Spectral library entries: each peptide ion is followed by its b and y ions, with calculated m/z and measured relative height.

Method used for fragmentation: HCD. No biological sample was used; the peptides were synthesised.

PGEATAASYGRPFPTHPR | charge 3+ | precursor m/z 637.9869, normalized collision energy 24
m_z=155.081; I=18; id=b2
m_z=284.124; I=33; id=b3
m_z=355.161; I=36; id=b4
m_z=456.209; I=7; id=b5
m_z=527.246; I=12; id=b6
m_z=531.254; I=15; id=b11^2+
m_z=614.323; I=12; id=y10^2+
m_z=657.839; I=34; id=y11^2+
m_z=693.357; I=53; id=y12^2+
m_z=728.876; I=64; id=y13^2+
m_z=779.400; I=94; id=y14^2+
m_z=814.918; I=61; id=y15^2+
m_z=820.894; I=4; id=b16^2+
m_z=879.440; I=40; id=y16^2+
m_z=907.950; I=100; id=y17^2+

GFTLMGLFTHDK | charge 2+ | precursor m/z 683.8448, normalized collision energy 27
m_z=147.113; I=4; id=y1
m_z=205.097; I=17; id=b2
m_z=262.140; I=8; id=y2
m_z=306.145; I=52; id=b3
m_z=399.199; I=12; id=y3
m_z=409.214; I=1; id=y7^2+
m_z=419.229; I=20; id=b4
m_z=474.734; I=8; id=y8^2+
m_z=500.246; I=16; id=y4
m_z=531.276; I=15; id=y9^2+
m_z=550.269; I=6; id=b5
m_z=581.800; I=34; id=y10^2+
m_z=607.291; I=3; id=b6
m_z=647.315; I=25; id=y5
m_z=655.334; I=3; id=y11^2+
m_z=720.375; I=3; id=b7
m_z=760.399; I=13; id=y6
m_z=817.420; I=100; id=y7
m_z=867.443; I=1; id=b8
m_z=948.461; I=84; id=y8
m_z=968.491; I=1; id=b9
m_z=1061.545; I=26; id=y9
m_z=1105.550; I=2; id=b10
m_z=1162.593; I=17; id=y10
m_z=1220.577; I=2; id=b11

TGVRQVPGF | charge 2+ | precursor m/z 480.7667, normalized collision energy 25
m_z=159.076; I=1; id=b2
m_z=166.086; I=8; id=y1
m_z=223.108; I=2; id=y2
m_z=258.145; I=1; id=b3
m_z=271.656; I=1; id=b5^2+
m_z=320.160; I=81; id=y3
m_z=321.190; I=4; id=b6^2+
m_z=369.716; I=8; id=b7^2+
m_z=398.227; I=5; id=b8^2+
m_z=414.246; I=1; id=b4
m_z=419.229; I=1; id=y4
m_z=430.243; I=1; id=y8^2+
m_z=542.305; I=4; id=b5
m_z=641.373; I=100; id=b6
m_z=703.389; I=3; id=y6
m_z=795.447; I=13; id=b8
m_z=802.457; I=2; id=y7
m_z=859.478; I=1; id=y8

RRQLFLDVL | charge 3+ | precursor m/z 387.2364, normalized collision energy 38
m_z=132.102; I=60; id=y1
m_z=221.138; I=9; id=b3^2+
m_z=277.680; I=20; id=b4^2+
m_z=351.214; I=33; id=b5^2+
m_z=407.756; I=14; id=b6^2+
m_z=465.269; I=100; id=b7^2+

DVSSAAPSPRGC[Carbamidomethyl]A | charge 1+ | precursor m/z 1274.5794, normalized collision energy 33
m_z=215.103; I=4; id=b2
m_z=460.204; I=6; id=b5
m_z=531.241; I=10; id=b6
m_z=560.261; I=25; id=y5
m_z=744.346; I=24; id=y7
m_z=815.383; I=11; id=y8
m_z=886.420; I=9; id=y9
m_z=968.480; I=22; id=b10
m_z=973.452; I=5; id=y10
m_z=1025.501; I=4; id=b11
m_z=1060.484; I=5; id=y11
m_z=1159.552; I=100; id=y12

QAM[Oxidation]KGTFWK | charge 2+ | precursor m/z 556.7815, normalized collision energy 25
m_z=147.113; I=100; id=y1
m_z=200.103; I=9; id=b2
m_z=333.192; I=33; id=y2
m_z=347.138; I=8; id=b3
m_z=457.234; I=18; id=y7^2+
m_z=480.261; I=8; id=y3
m_z=483.729; I=10; id=b8^2+
m_z=492.752; I=25; id=y8^2+
m_z=532.255; I=11; id=b5
m_z=638.330; I=32; id=y5
m_z=766.425; I=11; id=y6
m_z=780.371; I=14; id=b7
m_z=913.460; I=24; id=y7
m_z=966.450; I=21; id=b8
m_z=984.497; I=7; id=y8

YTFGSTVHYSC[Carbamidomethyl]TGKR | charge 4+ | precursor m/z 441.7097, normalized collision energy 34
m_z=175.119; I=54; id=y1
m_z=231.145; I=5; id=y4^2+
m_z=265.118; I=15; id=b2
m_z=303.214; I=3; id=y2
m_z=336.828; I=9; id=y8^3+
m_z=360.235; I=12; id=y3
m_z=436.208; I=14; id=y7^2+
m_z=461.283; I=15; id=y4
m_z=500.574; I=3; id=y13^3+
m_z=504.738; I=100; id=y8^2+
m_z=554.272; I=35; id=y9^2+
m_z=604.796; I=28; id=y10^2+
m_z=621.314; I=16; id=y5
m_z=648.312; I=32; id=y11^2+
m_z=676.822; I=97; id=y12^2+
m_z=708.346; I=67; id=y6
m_z=750.357; I=8; id=y13^2+
m_z=871.409; I=86; id=y7
m_z=1008.468; I=53; id=y8
m_z=1107.536; I=4; id=y9

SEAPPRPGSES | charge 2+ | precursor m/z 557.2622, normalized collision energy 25
m_z=106.050; I=1; id=y1
m_z=217.082; I=38; id=b2
m_z=235.092; I=1; id=y2
m_z=288.119; I=24; id=b3
m_z=365.180; I=1; id=y7^2+
m_z=385.172; I=2; id=b4
m_z=396.704; I=2; id=b8^2+
m_z=413.706; I=100; id=y8^2+
m_z=440.220; I=1; id=b9^2+
m_z=449.225; I=36; id=y9^2+
m_z=476.199; I=6; id=y5
m_z=482.225; I=1; id=b5
m_z=504.741; I=4; id=b10^2+
m_z=513.746; I=1; id=y10^2+
m_z=632.300; I=1; id=y6
m_z=638.326; I=5; id=b6
m_z=729.353; I=20; id=y7
m_z=792.400; I=1; id=b8
m_z=826.405; I=55; id=y8
m_z=879.432; I=2; id=b9
m_z=897.442; I=23; id=y9
m_z=1008.474; I=2; id=b10

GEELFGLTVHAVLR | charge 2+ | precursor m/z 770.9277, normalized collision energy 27
m_z=175.119; I=9; id=y1
m_z=187.071; I=25; id=b2
m_z=288.203; I=6; id=y2
m_z=316.114; I=52; id=b3
m_z=387.271; I=6; id=y3
m_z=429.198; I=23; id=b4
m_z=458.309; I=16; id=y4
m_z=483.298; I=12; id=y9^2+
m_z=556.832; I=37; id=y10^2+
m_z=576.266; I=11; id=b5
m_z=595.367; I=32; id=y5
m_z=613.374; I=22; id=y11^2+
m_z=633.288; I=9; id=b6
m_z=677.896; I=16; id=y12^2+
m_z=694.436; I=16; id=y6
m_z=746.372; I=8; id=b7
m_z=795.484; I=52; id=y7
m_z=908.568; I=19; id=y8
m_z=965.589; I=100; id=y9
m_z=1083.547; I=6; id=b10
m_z=1112.657; I=66; id=y10
m_z=1154.584; I=4; id=b11
m_z=1225.742; I=7; id=y11
m_z=1366.737; I=5; id=b13

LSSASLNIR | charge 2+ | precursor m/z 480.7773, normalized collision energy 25
m_z=175.119; I=4; id=y1
m_z=201.123; I=40; id=b2
m_z=288.155; I=3; id=b3
m_z=288.203; I=3; id=y2
m_z=301.685; I=1; id=y5^2+
m_z=337.203; I=1; id=y6^2+
m_z=359.193; I=5; id=b4
m_z=380.719; I=6; id=y7^2+
m_z=402.246; I=10; id=y3
m_z=424.235; I=5; id=y8^2+
m_z=446.225; I=1; id=b5
m_z=515.330; I=13; id=y4
m_z=602.362; I=47; id=y5
m_z=673.399; I=32; id=y6
m_z=760.431; I=100; id=y7
m_z=786.436; I=1; id=b8
m_z=847.463; I=58; id=y8

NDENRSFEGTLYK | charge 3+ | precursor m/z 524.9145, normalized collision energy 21
m_z=147.113; I=2; id=y1
m_z=230.077; I=31; id=b2
m_z=310.176; I=5; id=y2
m_z=355.690; I=2; id=y6^2+
m_z=358.652; I=2; id=b6^2+
m_z=359.120; I=6; id=b3
m_z=423.260; I=3; id=y3
m_z=429.224; I=2; id=y7^2+
m_z=496.707; I=8; id=b8^2+
m_z=550.790; I=3; id=y9^2+
m_z=581.329; I=32; id=y5
m_z=607.812; I=40; id=y10^2+
m_z=672.333; I=100; id=y11^2+
m_z=710.372; I=34; id=y6
m_z=716.296; I=3; id=b6
m_z=729.847; I=60; id=y12^2+
m_z=857.440; I=6; id=y7

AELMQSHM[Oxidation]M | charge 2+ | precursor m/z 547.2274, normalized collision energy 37
m_z=150.058; I=4; id=y1
m_z=201.087; I=100; id=b2
m_z=297.094; I=18; id=y2
m_z=314.171; I=23; id=b3
m_z=390.646; I=1; id=y6^2+
m_z=434.153; I=31; id=y3
m_z=521.185; I=26; id=y4
m_z=649.243; I=16; id=y5
m_z=780.284; I=22; id=y6
m_z=893.368; I=8; id=y7

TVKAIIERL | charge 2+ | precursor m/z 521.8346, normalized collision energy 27
m_z=132.102; I=3; id=y1
m_z=201.123; I=13; id=b2
m_z=288.203; I=4; id=y2
m_z=329.218; I=4; id=b3
m_z=400.255; I=15; id=b4
m_z=417.246; I=6; id=y3
m_z=421.777; I=100; id=y7^2+
m_z=456.287; I=4; id=b8^2+
m_z=471.311; I=7; id=y8^2+
m_z=513.340; I=7; id=b5
m_z=530.330; I=23; id=y4
m_z=626.424; I=1; id=b6
m_z=643.414; I=38; id=y5
m_z=714.451; I=78; id=y6
m_z=755.466; I=1; id=b7
m_z=842.546; I=54; id=y7
m_z=941.614; I=1; id=y8

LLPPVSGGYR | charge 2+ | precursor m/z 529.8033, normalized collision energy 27
m_z=175.119; I=1; id=y1
m_z=227.175; I=3; id=b2
m_z=319.666; I=1; id=y6^2+
m_z=324.228; I=1; id=b3
m_z=368.193; I=3; id=y7^2+
m_z=395.204; I=1; id=y3
m_z=416.719; I=100; id=y8^2+
m_z=452.225; I=1; id=y4
m_z=473.261; I=1; id=y9^2+
m_z=539.257; I=1; id=y5
m_z=638.326; I=1; id=y6
m_z=735.378; I=3; id=y7
m_z=832.431; I=8; id=y8
m_z=945.515; I=1; id=y9